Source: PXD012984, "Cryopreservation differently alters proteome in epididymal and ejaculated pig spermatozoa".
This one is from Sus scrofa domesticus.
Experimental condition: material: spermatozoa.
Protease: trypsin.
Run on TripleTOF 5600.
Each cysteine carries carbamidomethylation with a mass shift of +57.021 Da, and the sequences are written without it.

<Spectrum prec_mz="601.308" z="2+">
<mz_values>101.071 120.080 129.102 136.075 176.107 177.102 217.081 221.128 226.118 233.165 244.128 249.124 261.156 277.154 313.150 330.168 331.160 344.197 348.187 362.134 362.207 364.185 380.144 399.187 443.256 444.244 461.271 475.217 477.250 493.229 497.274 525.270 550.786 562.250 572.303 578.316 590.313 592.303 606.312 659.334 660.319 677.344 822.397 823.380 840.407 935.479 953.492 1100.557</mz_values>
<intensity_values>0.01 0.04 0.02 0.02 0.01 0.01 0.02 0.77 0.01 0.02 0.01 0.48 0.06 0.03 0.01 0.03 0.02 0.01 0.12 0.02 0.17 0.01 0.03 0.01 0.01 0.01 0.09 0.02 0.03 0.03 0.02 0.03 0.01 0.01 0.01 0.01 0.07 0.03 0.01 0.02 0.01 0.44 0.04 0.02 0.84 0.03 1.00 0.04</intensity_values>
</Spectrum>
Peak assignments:
261.156  y2
348.187  y3
461.271  y4
590.313  y5
677.344  y6
840.407  y7
953.492  y8
477.250  y8 2+
1100.557  y9
550.786  y9 2+
249.124  b2
362.207  b3
525.270  b4
129.102  y1-H2O
244.128  y2-NH3
331.160  y3-NH3
443.256  y4-H2O
444.244  y4-NH3
572.303  y5-H2O
659.334  y6-H2O
660.319  y6-NH3
330.168  y6-H2O 2+
822.397  y7-H2O
823.380  y7-NH3
935.479  y8-H2O
344.197  b3-H2O
221.128  a2
497.274  a4
592.303  precursor-H2O 2+
217.081  int(SE)
277.154  int(LY)
362.134  int(YSE-H2O)
364.185  int(LYS)
380.144  int(YSE)
493.229  int(LYSE)
120.080  F immonium
136.075  Y immonium
Top hit: TFLYSELSNK
Match probability: 0.99
Molecular formula: C55H84N12O18; Theoretical neutral mass: 1200.6027 Da; Bonds covered: 8 of 9; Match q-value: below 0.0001; From protein: A-kinase anchoring protein 4 (AKAP4, A0A286ZWH7); Position in protein: 306-315; Neutral mass: 1200.601 Da